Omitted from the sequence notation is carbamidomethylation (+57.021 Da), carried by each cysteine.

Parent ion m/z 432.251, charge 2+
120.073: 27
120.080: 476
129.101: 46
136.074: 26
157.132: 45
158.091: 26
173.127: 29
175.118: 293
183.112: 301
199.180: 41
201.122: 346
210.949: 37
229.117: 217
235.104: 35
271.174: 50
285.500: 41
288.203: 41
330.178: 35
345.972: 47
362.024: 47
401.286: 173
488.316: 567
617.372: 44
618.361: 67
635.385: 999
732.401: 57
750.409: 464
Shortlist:
1. [Acetyl]-VSFSLLR: high, 98%
Modifications: acetylation on the N-terminus | Monoisotopic mass: 862.4913 Da | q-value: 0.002 | Neutral mass: 862.487 Da | Residues whose order the peaks leave open: V1-S2
Peaks accounted for: y1 175.118, y2 288.203, y3 401.286, y4 488.316, y5 635.385, b2 229.117, y1-NH3 158.091, y2-NH3 271.174, y5-H2O 617.372, y5-NH3 618.361, a2 201.122, imm(F) 120.080

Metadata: The study's record names Homo sapiens and Mus musculus. Recorded for this sample: material: iPSC-derived cardiomyocytes; time: day 12 of differentiation; extract: mitochondria-enriched protein extract. Digestion was done with trypsin. Acquisition instrument: Q Exactive.